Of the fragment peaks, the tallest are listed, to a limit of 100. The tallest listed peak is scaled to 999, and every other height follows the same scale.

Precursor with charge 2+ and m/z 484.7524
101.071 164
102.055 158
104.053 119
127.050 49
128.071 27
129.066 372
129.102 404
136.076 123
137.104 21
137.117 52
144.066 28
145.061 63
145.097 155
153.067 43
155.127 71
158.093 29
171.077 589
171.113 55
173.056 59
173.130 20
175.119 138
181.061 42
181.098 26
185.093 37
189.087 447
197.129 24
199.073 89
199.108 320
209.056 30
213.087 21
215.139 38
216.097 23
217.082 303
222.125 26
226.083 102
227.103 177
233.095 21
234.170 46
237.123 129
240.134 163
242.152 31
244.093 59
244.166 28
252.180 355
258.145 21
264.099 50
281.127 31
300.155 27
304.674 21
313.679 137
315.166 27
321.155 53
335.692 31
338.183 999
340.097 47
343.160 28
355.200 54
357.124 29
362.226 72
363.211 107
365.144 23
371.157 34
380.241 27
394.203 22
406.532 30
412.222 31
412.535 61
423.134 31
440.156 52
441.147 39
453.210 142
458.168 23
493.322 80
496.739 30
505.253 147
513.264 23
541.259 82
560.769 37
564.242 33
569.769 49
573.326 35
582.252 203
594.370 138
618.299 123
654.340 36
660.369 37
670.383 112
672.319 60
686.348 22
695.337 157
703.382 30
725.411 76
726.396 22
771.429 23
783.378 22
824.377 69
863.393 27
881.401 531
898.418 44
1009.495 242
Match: ENMTLQPK(+8.01)
Probability correct: 90%
PTMs: a heavy SILAC label on K8; Error: +1.5 ppm; Explained intensity: 17%; Cleavages seen: 6 of 7
Fragment matches:
- y2, 252.18
- immonium Q, 101.07
- a1, 102.06
- y5, 594.37
- immonium M, 104.05
- y6^2, 363.21
- b2-18, 226.08
- y4, 493.32
- y6, 725.41
- y3-18, 362.23
- y1, 155.13
- b2, 244.09
- y1-18, 137.12
- y2-18, 234.17
- b3-18, 357.12
- y3, 380.24
- a2, 216.10
- b4-18, 458.17

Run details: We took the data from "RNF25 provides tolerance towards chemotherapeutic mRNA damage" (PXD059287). The origin of the sample is Homo sapiens. Recorded for this sample: strain: HAP1; material: cells; dose: 5 µM; time: 4 hours; extract: diGly (ubiquitin remnant) peptide enrichment. The enzyme used for digestion was trypsin. MS instrument: Q Exactive Plus | fragmentation: HCD.